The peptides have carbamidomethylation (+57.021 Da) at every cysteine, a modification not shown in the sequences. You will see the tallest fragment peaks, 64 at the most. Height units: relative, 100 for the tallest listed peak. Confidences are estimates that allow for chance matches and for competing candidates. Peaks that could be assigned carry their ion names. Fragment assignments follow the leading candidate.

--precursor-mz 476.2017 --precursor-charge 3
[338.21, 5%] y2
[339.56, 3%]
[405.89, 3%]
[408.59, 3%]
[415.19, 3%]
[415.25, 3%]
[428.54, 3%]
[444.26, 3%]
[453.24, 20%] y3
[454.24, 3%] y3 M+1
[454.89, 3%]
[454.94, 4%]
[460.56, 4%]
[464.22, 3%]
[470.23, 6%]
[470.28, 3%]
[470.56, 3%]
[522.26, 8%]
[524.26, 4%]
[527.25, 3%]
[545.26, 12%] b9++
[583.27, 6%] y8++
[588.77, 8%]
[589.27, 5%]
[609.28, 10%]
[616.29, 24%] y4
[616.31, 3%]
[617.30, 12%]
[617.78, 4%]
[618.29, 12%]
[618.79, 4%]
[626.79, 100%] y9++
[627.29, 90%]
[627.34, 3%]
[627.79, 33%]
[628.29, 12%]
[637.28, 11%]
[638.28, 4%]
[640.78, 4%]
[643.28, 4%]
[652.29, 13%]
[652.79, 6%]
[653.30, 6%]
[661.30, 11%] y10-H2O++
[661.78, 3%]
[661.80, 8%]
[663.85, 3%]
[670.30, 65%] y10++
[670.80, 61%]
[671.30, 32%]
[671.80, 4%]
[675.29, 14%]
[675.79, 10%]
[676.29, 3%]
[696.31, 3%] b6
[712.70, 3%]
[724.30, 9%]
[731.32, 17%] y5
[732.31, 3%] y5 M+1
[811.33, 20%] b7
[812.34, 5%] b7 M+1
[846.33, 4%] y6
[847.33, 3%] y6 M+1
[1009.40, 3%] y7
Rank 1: SSSRYDDYDRY [99%]
Formula: C60H83N17O24
Monoisotopic mass: 1425.5797 Da
Precursor error: +2.5 ppm
Explained intensity: 40%
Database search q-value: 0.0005
Observed mass: 1425.583 Da
Residues the ladder does not order: R10-Y11

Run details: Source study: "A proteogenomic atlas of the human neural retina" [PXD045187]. This one is from Homo sapiens. Sample details: material: neural retina; clinical group: healthy (no visual impairment). Digested with chymotrypsin. Instrument: timsTOF Pro 2. Fragment masses are of low resolution, good to about 0.5 m/z.